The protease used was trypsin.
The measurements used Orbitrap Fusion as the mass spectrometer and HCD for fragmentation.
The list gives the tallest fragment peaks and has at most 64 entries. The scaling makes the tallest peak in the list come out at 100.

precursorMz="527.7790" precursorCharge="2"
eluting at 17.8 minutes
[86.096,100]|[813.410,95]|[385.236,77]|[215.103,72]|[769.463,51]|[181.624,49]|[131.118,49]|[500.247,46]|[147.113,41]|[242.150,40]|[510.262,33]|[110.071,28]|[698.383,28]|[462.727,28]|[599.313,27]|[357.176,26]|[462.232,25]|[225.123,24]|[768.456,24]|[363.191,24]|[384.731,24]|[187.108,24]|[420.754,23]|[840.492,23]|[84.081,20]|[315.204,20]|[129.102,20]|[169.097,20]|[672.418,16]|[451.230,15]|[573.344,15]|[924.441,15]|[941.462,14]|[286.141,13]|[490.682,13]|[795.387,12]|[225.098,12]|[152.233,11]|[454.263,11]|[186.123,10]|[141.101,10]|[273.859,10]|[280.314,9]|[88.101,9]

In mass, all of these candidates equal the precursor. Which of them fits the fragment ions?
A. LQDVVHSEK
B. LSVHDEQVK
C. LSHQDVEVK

A; LQDVVHSEK. Matched b and y ions by option: 9 for A, 2 for B and 2 for C.

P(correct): 0.99
Interpreted peaks: 147.113 -> y1+ | 363.191 -> y3+ | 500.247 -> y4+ | 599.313 -> y5+ | 698.383 -> y6+ | 813.410 -> y7+ | 941.462 -> y8+ | 242.150 -> b2+ | 357.176 -> b3+ | 129.102 -> y1-H2O+ | 924.441 -> y8-NH3+ | 462.232 -> y8-H2O++ | 462.727 -> y8-NH3++ | 225.123 -> b2-NH3+ | 187.108 -> int. DV-CO | 215.103 -> int. DV | 225.098 -> int. HS | 451.230 -> int. DVVH | 84.081 -> Imm-K-NH3 | 86.096 -> Imm-L/I | 110.071 -> Imm-H